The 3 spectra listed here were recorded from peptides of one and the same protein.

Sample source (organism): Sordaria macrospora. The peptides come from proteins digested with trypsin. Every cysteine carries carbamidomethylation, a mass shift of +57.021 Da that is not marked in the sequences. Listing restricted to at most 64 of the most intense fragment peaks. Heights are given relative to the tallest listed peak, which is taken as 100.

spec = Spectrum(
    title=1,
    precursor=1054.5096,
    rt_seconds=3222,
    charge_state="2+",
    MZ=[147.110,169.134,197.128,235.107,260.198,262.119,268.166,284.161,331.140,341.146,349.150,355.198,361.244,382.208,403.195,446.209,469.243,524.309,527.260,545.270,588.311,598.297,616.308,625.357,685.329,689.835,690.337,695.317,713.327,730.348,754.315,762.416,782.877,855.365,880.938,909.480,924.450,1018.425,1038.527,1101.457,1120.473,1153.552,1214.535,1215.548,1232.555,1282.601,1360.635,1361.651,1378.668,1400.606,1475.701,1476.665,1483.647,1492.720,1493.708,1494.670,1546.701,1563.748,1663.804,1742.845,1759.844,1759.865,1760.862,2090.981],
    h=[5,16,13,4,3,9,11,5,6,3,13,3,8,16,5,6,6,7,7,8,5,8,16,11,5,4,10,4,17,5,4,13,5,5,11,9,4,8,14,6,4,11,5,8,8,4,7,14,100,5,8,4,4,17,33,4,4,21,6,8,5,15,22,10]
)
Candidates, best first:
#1 GGFSPVANPQDEFHTYTIK (confidence 0.99)
Marked peaks:
147.110,y1
169.134,PV-CO internal
197.128,PV internal
235.107,FS internal
260.198,y2
262.119,b3
268.166,PVA internal
284.161,SPV internal
331.140,b4-H2O
341.146,PQD internal
349.150,b4
355.198,SPVA internal
361.244,y3
382.208,PVAN internal
446.209,b5
524.309,y4
527.260,b6-H2O
545.270,b6
588.311,a7
598.297,b7-H2O
616.308,b7
625.357,y5
689.835,y11 2+
713.327,b8-NH3
730.348,b8
754.315,PQDEFH internal
762.416,y6
909.480,y7
1038.527,y8
1153.552,y9
1360.635,y11-H2O
1361.651,y11-NH3
1378.668,y11
1483.647,b14
1492.720,y12
1546.701,y13-NH3
1563.748,y13
1742.845,y15-NH3
1759.865,y15
1760.862,y15 13C

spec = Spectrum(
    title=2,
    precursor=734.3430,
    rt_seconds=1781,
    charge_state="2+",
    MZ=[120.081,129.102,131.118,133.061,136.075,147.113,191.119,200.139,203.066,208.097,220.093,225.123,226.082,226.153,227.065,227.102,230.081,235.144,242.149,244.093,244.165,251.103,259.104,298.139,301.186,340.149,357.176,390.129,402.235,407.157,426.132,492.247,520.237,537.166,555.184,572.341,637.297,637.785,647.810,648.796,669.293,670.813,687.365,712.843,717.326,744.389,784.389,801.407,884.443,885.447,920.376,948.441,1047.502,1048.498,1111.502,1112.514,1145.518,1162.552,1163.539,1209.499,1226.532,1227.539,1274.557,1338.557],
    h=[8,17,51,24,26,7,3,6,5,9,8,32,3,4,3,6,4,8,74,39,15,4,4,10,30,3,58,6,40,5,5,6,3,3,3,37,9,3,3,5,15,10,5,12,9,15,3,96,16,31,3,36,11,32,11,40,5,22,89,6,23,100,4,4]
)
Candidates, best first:
#1 IQDYM(+15.99)GGDGITGPK (confidence 0.99)
Marked peaks:
129.102,y1-H2O
136.075,immonium Y
147.113,y1
225.123,b2-NH3
226.153,y2-H2O
242.149,b2
244.093,QD internal
244.165,y2
301.186,y3
340.149,b3-NH3
357.176,b3
402.235,y4
407.157,QDY internal
426.132,DYM(+15.99) internal
492.247,a4
520.237,b4
572.341,y6
687.365,y7
744.389,y8
784.389,y9-NH3
801.407,y9
884.443,y10-CH4SO
948.441,y10
1047.502,y11-CH4SO
1111.502,y11
1209.499,y12-NH3
1226.532,y12

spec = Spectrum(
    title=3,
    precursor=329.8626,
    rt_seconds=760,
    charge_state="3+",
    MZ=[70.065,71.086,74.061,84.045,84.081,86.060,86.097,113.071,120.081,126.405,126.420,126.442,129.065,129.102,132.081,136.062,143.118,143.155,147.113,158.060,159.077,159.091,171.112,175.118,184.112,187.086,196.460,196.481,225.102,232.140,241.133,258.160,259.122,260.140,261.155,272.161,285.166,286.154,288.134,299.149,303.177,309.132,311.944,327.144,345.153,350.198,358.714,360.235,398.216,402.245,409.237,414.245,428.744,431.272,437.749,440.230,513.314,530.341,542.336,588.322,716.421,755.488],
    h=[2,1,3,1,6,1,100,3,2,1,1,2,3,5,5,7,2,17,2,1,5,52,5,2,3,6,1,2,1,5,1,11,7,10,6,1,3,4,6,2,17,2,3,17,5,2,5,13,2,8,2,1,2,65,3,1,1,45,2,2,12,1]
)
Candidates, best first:
#1 LGTWVAGRK (confidence 0.99)
Marked peaks:
74.061,y1 2+
84.081,immonium K-NH3
86.097,immonium L/I
129.065,AG internal
129.102,y1-H2O
143.118,a2
147.113,y1
159.077,GT internal
159.091,immonium W
171.112,b2
258.160,WV-CO internal
260.140,TW-CO internal
272.161,b3
285.166,AGR internal
286.154,WV internal
288.134,TW internal
327.144,GTW-H2O internal
345.153,GTW internal
350.198,y6-NH3 2+
358.714,y6 2+
360.235,y3
409.237,y7 2+
414.245,y4-NH3
428.744,y8-H2O 2+
431.272,y4
437.749,y8 2+
440.230,b4-H2O
513.314,y5-NH3
530.341,y5
716.421,y6

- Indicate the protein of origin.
  Crh-like protein (SMACR_07003, A0A8S8ZU60).

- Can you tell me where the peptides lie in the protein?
  GGFSPVANPQDEFHTYTIK (147-165), LGTWVAGRK (203-211), IQDYMGGDGITGPK (241-254).

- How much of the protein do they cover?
  The coverage comes to 42 of 374 residues, or 11%.